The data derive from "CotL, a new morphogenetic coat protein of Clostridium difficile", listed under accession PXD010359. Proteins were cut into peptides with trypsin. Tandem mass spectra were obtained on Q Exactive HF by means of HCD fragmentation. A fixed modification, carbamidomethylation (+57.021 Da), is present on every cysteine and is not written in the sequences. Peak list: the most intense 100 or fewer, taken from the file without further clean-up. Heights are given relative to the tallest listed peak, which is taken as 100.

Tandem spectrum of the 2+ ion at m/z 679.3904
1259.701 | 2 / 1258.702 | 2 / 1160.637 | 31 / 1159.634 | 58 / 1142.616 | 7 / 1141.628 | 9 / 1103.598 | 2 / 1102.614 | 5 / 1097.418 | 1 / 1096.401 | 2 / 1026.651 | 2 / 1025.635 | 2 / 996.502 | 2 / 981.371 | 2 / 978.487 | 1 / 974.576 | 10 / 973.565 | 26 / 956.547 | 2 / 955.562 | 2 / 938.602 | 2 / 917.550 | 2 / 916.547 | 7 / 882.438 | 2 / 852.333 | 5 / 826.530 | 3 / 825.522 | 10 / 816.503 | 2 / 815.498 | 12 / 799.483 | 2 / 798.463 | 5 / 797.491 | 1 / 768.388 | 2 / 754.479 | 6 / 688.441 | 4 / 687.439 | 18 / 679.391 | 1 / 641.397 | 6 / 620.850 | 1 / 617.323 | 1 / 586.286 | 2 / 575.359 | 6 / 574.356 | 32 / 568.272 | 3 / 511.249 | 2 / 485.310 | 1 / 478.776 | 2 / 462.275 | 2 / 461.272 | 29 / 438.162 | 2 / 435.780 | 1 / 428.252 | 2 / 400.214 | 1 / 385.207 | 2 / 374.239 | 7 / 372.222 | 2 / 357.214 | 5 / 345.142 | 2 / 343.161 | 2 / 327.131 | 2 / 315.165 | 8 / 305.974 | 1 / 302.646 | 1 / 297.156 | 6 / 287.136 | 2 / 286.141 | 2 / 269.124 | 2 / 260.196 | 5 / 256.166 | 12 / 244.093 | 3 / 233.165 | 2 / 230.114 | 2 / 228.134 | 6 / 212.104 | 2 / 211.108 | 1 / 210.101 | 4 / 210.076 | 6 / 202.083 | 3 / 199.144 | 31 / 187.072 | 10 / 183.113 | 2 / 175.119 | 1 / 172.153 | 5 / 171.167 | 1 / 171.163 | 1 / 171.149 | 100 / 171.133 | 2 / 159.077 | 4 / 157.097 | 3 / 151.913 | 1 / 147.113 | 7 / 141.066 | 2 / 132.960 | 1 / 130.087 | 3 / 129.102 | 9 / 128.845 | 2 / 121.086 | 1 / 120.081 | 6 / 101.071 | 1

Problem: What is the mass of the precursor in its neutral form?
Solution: 1356.766 Da, found by subtracting 1.00728 from the m/z and multiplying the difference by 2.

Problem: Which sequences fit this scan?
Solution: VVGEGTQILSNLK
Posterior probability: 0.99

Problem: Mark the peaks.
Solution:
- a2, 171.149
- y11, 1159.634
- y5, 574.356
- y11 isotope, 1160.637
- b2, 199.144
- y4, 461.272
- y9, 973.565
- y6, 687.439
- b3, 256.166
- y7, 815.498
- y9 isotope, 974.576
- int. GE, 187.072
- y1-H2O, 129.102
- y11-H2O, 1141.628
- int. LSN, 315.165
- y1, 147.113
- y8, 916.547
- y11-NH3, 1142.616
- y3, 374.239
- int. NL, 228.134
- int. LSN-H2O, 297.156
- y5 isotope, 575.359
- y3-NH3, 357.214
- y7-NH3, 798.463
- a2 isotope, 172.153
- y2, 260.196
- y10, 1102.614
- int. GT, 159.077
- y6 isotope, 688.441
- int. SN, 202.083
- y1-NH3, 130.087
- int. VG, 157.097
- int. GEG, 244.093
- int. GT-H2O, 141.066
- int. VGE, 286.141
- int. GTQ, 287.136
- int. ILSN, 428.252
- y9-NH3, 956.547
- y4 isotope, 462.275
- int. VGEG, 343.161
- y12, 1258.702
- y8 isotope, 917.550
- int. GTQ-H2O, 269.124
- y12 isotope, 1259.701
- y9-NH3++, 478.776
- b4, 385.207
- int. GEGT, 345.142
- y9-H2O, 955.562
- y7 isotope, 816.503
- int. TQ-H2O, 212.104
- int. TQ, 230.114
- y12-H2O++, 620.850
- imm(Q), 101.071
- parent++, 679.391
- y7-H2O, 797.491